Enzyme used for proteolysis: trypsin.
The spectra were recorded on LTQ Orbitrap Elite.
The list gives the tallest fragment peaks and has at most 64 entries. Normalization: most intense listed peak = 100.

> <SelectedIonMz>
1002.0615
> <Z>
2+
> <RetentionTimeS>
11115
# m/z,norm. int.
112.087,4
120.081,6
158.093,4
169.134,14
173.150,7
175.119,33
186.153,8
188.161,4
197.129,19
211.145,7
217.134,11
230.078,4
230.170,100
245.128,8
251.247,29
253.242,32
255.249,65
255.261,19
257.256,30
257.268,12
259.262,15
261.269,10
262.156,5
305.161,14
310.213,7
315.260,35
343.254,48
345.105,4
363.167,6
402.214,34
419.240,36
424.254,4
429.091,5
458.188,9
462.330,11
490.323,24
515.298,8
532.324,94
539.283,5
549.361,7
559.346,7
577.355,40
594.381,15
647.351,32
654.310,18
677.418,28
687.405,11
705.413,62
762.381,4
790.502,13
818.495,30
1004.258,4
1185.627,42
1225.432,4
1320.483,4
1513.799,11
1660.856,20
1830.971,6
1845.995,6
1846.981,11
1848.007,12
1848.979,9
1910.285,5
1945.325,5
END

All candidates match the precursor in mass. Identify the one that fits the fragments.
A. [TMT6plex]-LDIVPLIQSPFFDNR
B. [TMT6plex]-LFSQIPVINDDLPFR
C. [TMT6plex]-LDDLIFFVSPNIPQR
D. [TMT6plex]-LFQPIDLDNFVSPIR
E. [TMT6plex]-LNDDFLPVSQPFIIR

Option: B; peptide: [TMT6plex]-LFSQIPVINDDLPFR. Ion types: b and y; matched: 3 for A, 13 for B, 3 for C, 5 for D and 3 for E.

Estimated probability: 0.99
Fragment matches: 230.170 tag ion | 532.324 y4 | 705.413 b4 | 343.254 b1 | 1185.627 y10 | 577.355 b3 | 419.240 y3 | 315.260 a1 | 402.214 y3-17 | 175.119 y1 | 647.351 y5 | 818.495 b5 | 677.418 a4 | 490.323 b2 | 1660.856 y14 | 197.129 int(PV) | 654.310 int(PVINDD) | 305.161 y2-17 | 169.134 int(PV-28) | 790.502 a5 | 1513.799 y13 | 687.405 b4-18 | 217.134 int(PF-28) | 462.330 a2 | 458.188 int(INDD) | 515.298 y4-17 | 245.128 int(PF) | 211.145 int(IP) | 310.213 int(IPV) | 559.346 b3-18 | 549.361 a3 | 120.081 imm. F | 363.167 int(FSQ) | 539.283 int(PVIND) | 158.093 y1-17 | 345.105 int(NDD) | 230.078 int(ND) | 762.381 y6 | 112.087 imm. R-17 | 424.254 int(PVIN)